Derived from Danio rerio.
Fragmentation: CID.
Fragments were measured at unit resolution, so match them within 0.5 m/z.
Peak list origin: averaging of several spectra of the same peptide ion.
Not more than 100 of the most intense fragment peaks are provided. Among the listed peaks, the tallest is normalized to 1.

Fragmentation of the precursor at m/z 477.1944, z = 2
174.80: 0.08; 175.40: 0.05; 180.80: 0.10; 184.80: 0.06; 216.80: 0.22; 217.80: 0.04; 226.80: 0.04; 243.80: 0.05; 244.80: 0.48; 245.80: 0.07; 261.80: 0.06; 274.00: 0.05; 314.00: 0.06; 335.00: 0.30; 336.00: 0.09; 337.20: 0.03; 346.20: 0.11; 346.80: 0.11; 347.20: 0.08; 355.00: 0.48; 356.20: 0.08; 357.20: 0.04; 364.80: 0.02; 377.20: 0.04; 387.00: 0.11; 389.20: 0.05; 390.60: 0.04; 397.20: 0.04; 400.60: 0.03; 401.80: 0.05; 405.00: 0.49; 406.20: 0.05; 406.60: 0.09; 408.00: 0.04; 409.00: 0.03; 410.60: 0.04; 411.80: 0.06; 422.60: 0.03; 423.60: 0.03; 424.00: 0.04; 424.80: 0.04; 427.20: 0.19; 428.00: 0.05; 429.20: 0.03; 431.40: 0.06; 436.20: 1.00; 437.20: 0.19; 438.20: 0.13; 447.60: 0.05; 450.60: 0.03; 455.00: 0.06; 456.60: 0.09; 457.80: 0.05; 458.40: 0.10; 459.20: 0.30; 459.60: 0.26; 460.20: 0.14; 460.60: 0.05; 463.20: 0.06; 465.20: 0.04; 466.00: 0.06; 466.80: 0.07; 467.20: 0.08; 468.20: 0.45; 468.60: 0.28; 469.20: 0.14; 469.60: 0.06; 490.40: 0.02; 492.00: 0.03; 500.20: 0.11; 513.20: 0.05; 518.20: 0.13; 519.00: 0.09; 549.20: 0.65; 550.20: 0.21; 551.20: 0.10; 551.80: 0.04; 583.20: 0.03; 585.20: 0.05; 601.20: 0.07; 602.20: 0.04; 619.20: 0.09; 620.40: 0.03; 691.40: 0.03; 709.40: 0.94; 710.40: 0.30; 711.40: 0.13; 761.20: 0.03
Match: DEC(cam)LTC(cam)R
Certainty: 99%
Modifications: carbamidomethylation on C3 and carbamidomethylation on C6
Elemental formula: C35H60N12O15S2
Explained intensity: 55%
Stretches of unproven order: D1-E2
Fragment matches:
y1 174.80
y2 335.00
y3 436.20
y4 549.20
y5 709.40
y5^2+ 355.00
b2 244.80
b3 405.00
b4 518.20
b5 619.20
b3-H2O 387.00
b4-H2O 500.20
b5-H2O 601.20
b6-H2O 761.20
parent-H2O^2+ 468.20
y3 isotope 437.20
y4 isotope 550.20
b5-H2O isotope 602.20
y5 isotope 710.40